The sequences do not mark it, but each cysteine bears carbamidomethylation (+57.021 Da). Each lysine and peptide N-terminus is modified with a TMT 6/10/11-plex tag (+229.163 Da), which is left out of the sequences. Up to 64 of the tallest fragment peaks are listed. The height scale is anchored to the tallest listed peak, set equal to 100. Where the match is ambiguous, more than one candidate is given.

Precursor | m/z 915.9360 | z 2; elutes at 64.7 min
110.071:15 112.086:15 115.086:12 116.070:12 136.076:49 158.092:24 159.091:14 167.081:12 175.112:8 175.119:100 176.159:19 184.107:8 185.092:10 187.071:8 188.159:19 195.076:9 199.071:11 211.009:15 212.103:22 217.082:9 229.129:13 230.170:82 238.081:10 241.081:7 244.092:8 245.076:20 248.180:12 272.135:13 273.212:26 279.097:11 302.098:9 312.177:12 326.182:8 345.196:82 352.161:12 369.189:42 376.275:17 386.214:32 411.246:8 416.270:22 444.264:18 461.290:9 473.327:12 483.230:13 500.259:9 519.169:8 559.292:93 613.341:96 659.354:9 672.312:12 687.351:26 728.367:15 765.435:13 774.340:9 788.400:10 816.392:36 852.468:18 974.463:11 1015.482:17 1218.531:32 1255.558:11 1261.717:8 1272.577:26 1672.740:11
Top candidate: DVDQETGEDLNPNR
Posterior probability: 0.99
Could also be: none close
Chemical formula: C71[13C]4H120N21[15N]O31 | Matched intensity: 68% | Cleavages seen: 11 of 13 | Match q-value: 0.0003 | Source protein: ATP-dependent RNA helicase DHX8 (DHX8, Q14562)
Labelled peaks:
mz,ion
112.086,Imm-R-NH3
158.092,y1-NH3
175.119,y1
184.107,NP-CO internal
187.071,GE internal
212.103,NP internal
217.082,ED-CO internal
230.170,intact tag
244.092,DQ internal
245.076,ED internal
272.135,y2-NH3
302.098,GED internal
345.196,b1
369.189,y3-NH3
386.214,y3
416.270,a2
444.264,b2
483.230,y4-NH3
500.259,y4
559.292,b3
613.341,y5
659.354,a4
687.351,b4
728.367,y6
788.400,a5
816.392,b5
974.463,b7
1015.482,y9
1218.531,b9
1255.558,y11-NH3
1272.577,y11

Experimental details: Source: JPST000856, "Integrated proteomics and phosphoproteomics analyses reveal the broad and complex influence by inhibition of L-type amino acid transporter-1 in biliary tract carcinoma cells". Sample from Homo sapiens. Conditions of this sample: strain: KKU-213; material: biliary tract cancer cells; extract: whole proteome. The digesting enzyme was trypsin. Tandem mass spectra were obtained on Q Exactive.